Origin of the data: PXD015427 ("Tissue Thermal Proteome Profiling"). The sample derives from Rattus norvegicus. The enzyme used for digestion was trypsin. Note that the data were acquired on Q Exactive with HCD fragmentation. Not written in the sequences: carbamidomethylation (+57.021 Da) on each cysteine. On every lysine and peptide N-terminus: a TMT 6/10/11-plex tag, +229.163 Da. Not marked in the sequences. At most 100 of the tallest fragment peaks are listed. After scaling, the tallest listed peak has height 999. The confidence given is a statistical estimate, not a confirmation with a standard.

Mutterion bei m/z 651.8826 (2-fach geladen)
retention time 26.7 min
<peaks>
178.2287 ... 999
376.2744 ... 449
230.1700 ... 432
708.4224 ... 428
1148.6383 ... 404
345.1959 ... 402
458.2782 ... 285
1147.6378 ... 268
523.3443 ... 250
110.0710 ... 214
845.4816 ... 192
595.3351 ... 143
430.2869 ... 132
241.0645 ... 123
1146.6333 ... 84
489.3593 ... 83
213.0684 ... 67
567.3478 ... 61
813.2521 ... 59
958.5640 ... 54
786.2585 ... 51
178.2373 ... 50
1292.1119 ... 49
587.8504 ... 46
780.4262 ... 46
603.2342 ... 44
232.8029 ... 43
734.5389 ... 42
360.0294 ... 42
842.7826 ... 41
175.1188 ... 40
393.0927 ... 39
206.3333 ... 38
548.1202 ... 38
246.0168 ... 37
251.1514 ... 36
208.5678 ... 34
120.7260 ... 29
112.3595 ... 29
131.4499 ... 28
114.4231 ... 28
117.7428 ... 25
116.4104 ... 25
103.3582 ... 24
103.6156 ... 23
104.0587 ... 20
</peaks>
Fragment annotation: 376.2744 (y1+); 230.1700 (whole tag); 708.4224 (y4+); 345.1959 (b1+); 458.2782 (b2+); 523.3443 (y2+); 110.0710 (Imm-H); 845.4816 (y5+); 595.3351 (b3+); 430.2869 (a2+); 567.3478 (a3+); 958.5640 (y6+); 251.1514 (int(IH))
Match: DIHGQFK
Chance of being right: 95%
Competing matches: none in contention
PTMs: only the fixed ones
Calculated mass: 1301.7498 Da
Share of listed intensity explained: 51%
Cleavages seen: 5 of 6
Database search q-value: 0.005
Protein match: Protein transport protein SEC23 (Sec23a, F7F6X6)
Location: 393-399
Organism: Rattus norvegicus
Order taken from the database: G4-Q5